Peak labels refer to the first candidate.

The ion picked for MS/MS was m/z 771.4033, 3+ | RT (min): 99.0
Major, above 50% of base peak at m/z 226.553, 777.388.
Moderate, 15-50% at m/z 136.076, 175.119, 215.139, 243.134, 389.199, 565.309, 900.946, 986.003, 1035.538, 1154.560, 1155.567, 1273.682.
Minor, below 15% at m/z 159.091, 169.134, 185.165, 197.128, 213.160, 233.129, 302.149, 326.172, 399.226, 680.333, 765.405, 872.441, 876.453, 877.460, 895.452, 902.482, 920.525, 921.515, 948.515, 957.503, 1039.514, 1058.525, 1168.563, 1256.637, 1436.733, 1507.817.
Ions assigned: none
Peptide matches: no reliable match
Neutral mass: 2311.188 Da

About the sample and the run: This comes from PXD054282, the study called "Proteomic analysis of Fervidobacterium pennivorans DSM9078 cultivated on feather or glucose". Species: Fervidobacterium pennivorans DSM 9078. Experimental condition: strain: DSM 9078; genome: CP003260. Cleaved with trypsin. Run on Orbitrap Exploris 480.